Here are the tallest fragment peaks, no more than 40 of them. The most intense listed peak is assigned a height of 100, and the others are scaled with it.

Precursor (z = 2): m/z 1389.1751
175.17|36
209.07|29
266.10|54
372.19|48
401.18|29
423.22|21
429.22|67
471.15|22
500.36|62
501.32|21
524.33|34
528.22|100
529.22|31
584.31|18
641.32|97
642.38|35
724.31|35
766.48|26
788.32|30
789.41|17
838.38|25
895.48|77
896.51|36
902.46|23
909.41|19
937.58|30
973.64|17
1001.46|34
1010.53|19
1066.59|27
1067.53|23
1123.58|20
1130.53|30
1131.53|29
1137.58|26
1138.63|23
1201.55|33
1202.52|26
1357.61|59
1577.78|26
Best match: AH(cam)YVLM(ox)NVEAPQEVIDELETTFR, 55%; alternatively (cam)-AHYVLM(ox)NVEAPQEVIDELETTFR, 20%
Positional isomers that this scan does not fully resolve.
Neutral mass: 2776.336 Da
Interpreted peaks (top candidate): 175.17 y1; 266.10 b2; 401.18 a3; 423.22 y3; 429.22 b3; 524.33 y4; 528.22 b4; 529.22 b4 M+1; 641.32 b5; 642.38 b5 M+1; 766.48 y6; 788.32 b6; 789.41 b6 M+1; 895.48 y7; 896.51 y7 M+1; 902.46 b7; 1001.46 b8; 1010.53 y8; 1123.58 y9; 1130.53 b9; 1201.55 b10; 1202.52 b10 M+1

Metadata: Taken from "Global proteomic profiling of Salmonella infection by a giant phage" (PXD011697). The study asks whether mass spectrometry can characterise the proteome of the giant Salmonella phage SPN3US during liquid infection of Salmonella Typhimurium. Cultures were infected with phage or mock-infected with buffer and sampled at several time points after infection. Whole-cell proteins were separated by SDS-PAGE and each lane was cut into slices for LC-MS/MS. Recorded for this sample: organism: Salmonella enterica serovar Typhimurium; material: cells; medium: M9CA medium with glucose. enzyme=trypsin. The measurements were made on Orbitrap Fusion Lumos. The fragment scans are low resolution (about ±0.5 m/z).